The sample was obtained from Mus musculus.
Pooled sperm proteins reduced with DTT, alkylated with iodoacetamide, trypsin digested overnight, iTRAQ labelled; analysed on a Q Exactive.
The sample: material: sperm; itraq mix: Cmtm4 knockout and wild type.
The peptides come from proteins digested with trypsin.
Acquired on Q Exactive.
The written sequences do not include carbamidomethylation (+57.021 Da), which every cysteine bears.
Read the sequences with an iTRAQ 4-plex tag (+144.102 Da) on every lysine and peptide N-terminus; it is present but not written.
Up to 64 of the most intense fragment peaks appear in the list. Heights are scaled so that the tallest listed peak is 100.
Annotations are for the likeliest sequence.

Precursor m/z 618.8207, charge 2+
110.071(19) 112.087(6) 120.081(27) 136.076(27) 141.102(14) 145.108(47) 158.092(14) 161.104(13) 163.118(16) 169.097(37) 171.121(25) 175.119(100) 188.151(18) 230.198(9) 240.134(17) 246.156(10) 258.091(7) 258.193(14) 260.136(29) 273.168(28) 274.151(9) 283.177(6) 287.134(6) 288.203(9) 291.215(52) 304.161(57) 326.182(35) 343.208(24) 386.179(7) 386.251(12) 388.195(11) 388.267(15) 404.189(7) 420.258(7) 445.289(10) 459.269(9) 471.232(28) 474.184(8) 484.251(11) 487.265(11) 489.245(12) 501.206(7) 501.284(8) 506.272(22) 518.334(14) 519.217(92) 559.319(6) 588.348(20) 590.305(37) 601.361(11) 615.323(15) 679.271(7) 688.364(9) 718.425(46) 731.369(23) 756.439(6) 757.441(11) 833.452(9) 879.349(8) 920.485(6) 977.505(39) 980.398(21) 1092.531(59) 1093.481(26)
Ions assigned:
175.119  y1
246.156  y2
343.208  y3
506.272  y4
718.425  y6
833.452  y7
920.485  y8
977.505  y9
260.136  b1
404.189  b3
519.217  b4
731.369  b6
158.092  y1-NH3
326.182  y3-NH3
489.245  y4-NH3
386.179  b3-H2O
501.206  b4-H2O
112.087  imm(R-NH3)
136.076  imm(Y)
145.108  intact tag
Peptide call: DGSDVIYPAR
Certainty: very high, 99%
Other possibilities: none close
Elemental formula: C51[13C]3H85N14[15N]O18
Calculated mass: 1235.6268 Da
Precursor error: +0.0 ppm
Bonds covered: 8 of 9
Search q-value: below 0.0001
Species: Mus musculus
Neutral mass: 1235.627 Da
Order taken from the database: V5-I6